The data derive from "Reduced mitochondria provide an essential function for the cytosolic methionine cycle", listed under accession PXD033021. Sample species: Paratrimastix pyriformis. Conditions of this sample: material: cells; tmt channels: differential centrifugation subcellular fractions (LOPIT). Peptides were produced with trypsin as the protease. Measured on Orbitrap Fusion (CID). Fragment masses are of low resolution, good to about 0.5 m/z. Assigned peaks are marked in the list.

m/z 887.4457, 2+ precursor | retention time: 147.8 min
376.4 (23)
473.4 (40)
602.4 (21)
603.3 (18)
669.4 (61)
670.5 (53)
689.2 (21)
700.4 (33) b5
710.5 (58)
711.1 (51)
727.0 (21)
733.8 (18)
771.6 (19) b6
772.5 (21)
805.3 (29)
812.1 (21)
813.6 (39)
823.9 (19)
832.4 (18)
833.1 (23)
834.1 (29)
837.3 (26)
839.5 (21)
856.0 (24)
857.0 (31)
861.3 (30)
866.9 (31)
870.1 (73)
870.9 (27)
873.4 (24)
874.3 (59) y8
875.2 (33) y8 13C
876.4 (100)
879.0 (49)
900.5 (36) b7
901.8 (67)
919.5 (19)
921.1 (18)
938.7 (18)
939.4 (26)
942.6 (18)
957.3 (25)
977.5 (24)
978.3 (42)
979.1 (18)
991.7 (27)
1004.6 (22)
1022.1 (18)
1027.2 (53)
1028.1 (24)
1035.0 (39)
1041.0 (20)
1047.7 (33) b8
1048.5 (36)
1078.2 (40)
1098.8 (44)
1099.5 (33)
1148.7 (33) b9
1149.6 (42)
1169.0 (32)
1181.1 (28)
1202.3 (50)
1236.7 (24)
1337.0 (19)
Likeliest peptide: [+229.1629]-GSNVLAEFTSTTGNF, probability 55%
Observed mass: 1772.877 Da